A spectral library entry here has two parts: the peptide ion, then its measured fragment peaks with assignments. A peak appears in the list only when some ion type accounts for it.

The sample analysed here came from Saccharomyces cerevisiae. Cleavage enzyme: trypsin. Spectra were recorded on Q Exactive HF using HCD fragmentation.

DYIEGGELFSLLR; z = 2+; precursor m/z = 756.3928
120.081 8 immonium F
136.076 15 immonium Y
175.119 17 y1
187.071 4 int(EG)
201.123 4 int(SL)
215.139 22 int(IE-CO)
233.167 4 int(LF-CO)
243.134 14 int(IE)
244.094 3 int(EGG)
249.160 5 int(YI-CO)
251.103 100 a2
261.160 3 int(LF)
271.177 3 y2-NH3
277.154 3 int(YI)
279.098 87 b2
288.203 6 y2
300.156 5 int(IEG)
364.188 2 a3
373.134 2 int(EGGE)
392.182 13 b3
401.287 5 y3
488.319 16 y4
635.387 19 y5
748.472 20 y6
877.518 7 y7
934.536 16 y8
991.557 84 y9
1102.592 11 y10-H2O
1120.600 84 y10
1233.687 14 y11
Match confidence: 99%